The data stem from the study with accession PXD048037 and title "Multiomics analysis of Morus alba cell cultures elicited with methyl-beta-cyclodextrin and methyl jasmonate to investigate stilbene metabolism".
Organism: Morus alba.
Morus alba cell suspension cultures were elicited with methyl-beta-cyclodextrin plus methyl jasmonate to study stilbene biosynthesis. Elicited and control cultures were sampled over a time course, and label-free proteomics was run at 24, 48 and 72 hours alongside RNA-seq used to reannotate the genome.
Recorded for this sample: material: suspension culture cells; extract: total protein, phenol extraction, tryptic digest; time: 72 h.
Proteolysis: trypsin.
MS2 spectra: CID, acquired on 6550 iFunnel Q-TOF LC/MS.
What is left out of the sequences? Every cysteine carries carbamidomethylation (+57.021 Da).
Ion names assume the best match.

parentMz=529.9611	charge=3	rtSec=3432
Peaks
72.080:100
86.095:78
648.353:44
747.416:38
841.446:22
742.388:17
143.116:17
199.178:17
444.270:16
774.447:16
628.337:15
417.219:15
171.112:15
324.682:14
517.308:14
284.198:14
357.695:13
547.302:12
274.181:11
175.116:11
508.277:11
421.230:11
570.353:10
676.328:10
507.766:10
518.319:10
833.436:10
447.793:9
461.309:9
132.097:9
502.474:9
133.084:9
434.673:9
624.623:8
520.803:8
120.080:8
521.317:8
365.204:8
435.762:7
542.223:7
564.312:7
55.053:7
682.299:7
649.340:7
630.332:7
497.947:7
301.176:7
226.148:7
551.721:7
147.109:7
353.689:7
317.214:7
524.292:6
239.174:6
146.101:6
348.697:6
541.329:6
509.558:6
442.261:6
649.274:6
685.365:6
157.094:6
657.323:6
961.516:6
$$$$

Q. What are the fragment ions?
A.
  72.080 imm. V
  86.095 imm. L/I
  120.080 b(2)-NH3++
  143.116 internal IG-CO
  171.112 internal IG
  175.116 y(1)+
  324.682 y(5)++
  365.204 y(6)-H2O++
  421.230 b(9)++
  524.292 p-NH3+++
  547.302 y(4)+
  628.337 b(6)+
  630.332 y(5)-H2O+
  648.353 y(5)+
  649.340 b(13)-NH3++
  685.365 b(7)+
  742.388 b(8)+
  747.416 y(6)+
  841.446 b(9)+

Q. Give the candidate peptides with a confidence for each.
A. VRGDSIGGVVTCIVR
P(correct): 99%

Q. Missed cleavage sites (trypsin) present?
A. The sequence shows 1: after R2.